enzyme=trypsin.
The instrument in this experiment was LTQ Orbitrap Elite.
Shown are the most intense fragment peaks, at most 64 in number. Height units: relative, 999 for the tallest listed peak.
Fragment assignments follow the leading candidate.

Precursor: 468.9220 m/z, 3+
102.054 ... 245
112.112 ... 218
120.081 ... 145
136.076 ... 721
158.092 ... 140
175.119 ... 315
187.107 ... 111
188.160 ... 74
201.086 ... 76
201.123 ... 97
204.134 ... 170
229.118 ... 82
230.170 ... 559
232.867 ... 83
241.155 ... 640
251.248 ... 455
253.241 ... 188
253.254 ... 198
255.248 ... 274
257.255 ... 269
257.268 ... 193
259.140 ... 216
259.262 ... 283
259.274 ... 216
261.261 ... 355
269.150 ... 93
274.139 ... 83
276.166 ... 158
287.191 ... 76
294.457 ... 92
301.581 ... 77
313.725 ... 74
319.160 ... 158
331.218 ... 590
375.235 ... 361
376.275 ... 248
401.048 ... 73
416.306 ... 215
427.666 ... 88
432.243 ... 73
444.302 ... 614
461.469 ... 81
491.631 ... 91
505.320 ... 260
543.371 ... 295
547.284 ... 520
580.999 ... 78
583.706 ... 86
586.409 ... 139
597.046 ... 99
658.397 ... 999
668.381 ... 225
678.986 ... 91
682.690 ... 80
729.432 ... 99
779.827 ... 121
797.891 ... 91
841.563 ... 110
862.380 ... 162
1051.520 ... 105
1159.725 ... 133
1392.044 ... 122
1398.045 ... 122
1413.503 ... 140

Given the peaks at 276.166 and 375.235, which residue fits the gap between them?
The observed gap, 99.069, agrees with the residue mass of valine (V), 99.068.

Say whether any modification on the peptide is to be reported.
Yes, namely a TMT 6/10/11-plex tag on the N-terminus.

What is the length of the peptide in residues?
11 residues in total.

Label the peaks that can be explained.
- 102.054: E immonium
- 158.092: y1-NH3
- 175.119: y1
- 230.170: whole tag
- 259.140: y2-NH3
- 276.166: y2
- 331.218: b1
- 375.235: y3
- 416.306: a2
- 444.302: b2
- 543.371: b3
- 547.284: y5
- 658.397: b4
- 729.432: b5

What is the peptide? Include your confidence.
[TMT6plex]-TIVDAEGDVTR (prob. 99%)

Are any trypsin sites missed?
The peptide contains none.

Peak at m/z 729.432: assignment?
The peak at m/z 729.432 comes from b5, that is, the first 5 residues (TIVDA), charge 1+.

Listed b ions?
b1, b2, b3, b4 and b5.